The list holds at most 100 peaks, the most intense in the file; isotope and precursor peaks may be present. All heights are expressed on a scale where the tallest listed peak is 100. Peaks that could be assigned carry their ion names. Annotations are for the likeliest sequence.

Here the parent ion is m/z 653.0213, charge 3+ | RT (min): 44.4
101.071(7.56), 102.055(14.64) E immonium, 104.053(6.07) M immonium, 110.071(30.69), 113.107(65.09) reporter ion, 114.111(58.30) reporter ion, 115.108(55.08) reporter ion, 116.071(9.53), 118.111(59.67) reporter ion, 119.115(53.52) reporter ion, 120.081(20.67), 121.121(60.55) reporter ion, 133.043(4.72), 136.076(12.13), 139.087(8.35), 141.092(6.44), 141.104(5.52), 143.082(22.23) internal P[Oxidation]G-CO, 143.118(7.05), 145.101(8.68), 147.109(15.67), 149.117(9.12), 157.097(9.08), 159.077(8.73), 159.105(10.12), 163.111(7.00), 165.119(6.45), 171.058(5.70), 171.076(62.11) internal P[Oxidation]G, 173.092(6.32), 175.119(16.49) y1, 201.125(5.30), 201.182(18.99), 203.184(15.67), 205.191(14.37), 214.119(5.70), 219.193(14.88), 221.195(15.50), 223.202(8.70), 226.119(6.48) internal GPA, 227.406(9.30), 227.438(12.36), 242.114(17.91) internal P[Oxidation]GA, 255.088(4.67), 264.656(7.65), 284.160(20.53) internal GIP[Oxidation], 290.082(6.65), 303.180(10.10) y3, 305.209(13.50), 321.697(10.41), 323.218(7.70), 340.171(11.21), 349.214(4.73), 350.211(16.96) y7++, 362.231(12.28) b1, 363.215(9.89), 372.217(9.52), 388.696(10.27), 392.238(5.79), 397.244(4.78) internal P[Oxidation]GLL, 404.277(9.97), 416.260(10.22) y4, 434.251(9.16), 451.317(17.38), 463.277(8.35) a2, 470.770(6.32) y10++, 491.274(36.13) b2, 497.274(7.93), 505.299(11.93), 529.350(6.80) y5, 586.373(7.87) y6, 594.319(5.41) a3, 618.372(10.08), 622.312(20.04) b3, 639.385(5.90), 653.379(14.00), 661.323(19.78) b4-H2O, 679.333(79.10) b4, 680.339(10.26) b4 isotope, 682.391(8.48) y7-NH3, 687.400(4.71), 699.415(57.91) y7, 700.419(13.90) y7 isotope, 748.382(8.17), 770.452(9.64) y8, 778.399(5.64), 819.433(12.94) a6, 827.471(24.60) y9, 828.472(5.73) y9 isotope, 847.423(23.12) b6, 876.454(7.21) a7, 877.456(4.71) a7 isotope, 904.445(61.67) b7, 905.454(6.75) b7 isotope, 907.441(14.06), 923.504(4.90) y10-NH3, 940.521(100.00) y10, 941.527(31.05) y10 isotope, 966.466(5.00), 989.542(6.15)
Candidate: [iTRAQ8plex]-GEMGPAGIP[Oxidation]GAP[Oxidation]GLLGAR
Reliability: high, 90%
Runners-up: -
Mods: an iTRAQ 8-plex tag on the N-terminus, oxidation on P9 and oxidation on P12 | Formula: C77[13C]7H141N24[15N]O26S | Monoisotopic mass: 1956.0406 Da | Precursor error: +0.8 ppm | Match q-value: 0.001 | Precursor neutral mass: 1956.042 Da | Stretches of unproven order: P5-A6, G16-A17

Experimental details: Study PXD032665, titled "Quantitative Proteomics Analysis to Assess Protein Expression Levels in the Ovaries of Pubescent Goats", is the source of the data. organism=Capra hircus. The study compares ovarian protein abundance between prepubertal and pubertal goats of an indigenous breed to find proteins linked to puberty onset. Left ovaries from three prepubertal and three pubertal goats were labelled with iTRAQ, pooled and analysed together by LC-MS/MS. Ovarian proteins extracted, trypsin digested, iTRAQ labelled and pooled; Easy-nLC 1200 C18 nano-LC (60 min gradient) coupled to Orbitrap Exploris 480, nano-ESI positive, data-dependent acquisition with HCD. The sample: strain: Anhui white goat; material: ovary; itraq mix: prepubertal and pubertal ovaries. Enzyme: trypsin.